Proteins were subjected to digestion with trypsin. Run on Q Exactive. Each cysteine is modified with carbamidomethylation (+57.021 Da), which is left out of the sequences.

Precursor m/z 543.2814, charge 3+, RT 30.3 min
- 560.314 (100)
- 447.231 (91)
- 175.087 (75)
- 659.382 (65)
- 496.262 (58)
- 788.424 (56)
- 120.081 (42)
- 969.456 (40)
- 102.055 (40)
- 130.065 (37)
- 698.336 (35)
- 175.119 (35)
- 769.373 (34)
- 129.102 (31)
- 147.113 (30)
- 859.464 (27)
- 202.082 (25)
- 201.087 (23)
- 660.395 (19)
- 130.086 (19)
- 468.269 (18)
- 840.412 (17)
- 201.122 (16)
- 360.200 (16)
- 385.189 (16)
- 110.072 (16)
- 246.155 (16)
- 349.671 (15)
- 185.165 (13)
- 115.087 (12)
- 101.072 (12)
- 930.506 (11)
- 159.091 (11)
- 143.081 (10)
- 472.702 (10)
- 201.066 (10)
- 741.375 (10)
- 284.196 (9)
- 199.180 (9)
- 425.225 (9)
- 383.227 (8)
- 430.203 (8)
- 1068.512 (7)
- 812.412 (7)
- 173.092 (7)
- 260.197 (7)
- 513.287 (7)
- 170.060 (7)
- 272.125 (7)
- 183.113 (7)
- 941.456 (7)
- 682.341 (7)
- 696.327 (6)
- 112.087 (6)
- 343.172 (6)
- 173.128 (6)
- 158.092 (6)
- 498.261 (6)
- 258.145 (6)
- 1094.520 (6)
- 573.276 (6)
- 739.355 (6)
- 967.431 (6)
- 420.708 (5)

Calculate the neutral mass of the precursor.
1626.822 Da; that is (m/z − 1.00728) times 3.

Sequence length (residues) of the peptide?
It has 16 residues.

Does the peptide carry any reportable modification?
Yes, record oxidation on W7.

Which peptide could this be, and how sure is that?
RGPGGAW[Oxidation]AAEVISNAR [90%]

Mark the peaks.
mz,ion
560.314,y5
447.231,y4
659.382,y6
496.262,b6
788.424,y7
969.456,b10
102.055,E immonium
698.336,b7
175.119,y1
769.373,b8
859.464,y8
202.082,SN internal
201.087,AE internal
468.269,a6
840.412,b9
201.122,IS internal
360.200,y3
385.189,b8^2+
246.155,y2
349.671,b7^2+
115.087,AA-CO internal
930.506,y9
159.091,W immonium
143.081,AA internal
741.375,a8
425.225,b5
430.203,y4-NH3
1068.512,b11
812.412,a9
173.092,AE-CO internal
272.125,AAE internal
183.113,IS-H2O internal
941.456,a10
112.087,R-NH3 immonium
343.172,y3-NH3
173.128,IS-CO internal
158.092,y1-NH3
420.708,b9^2+

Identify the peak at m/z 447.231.
That's y4 at m/z 447.231, in other words the last 4 residues (SNAR), charge 1+.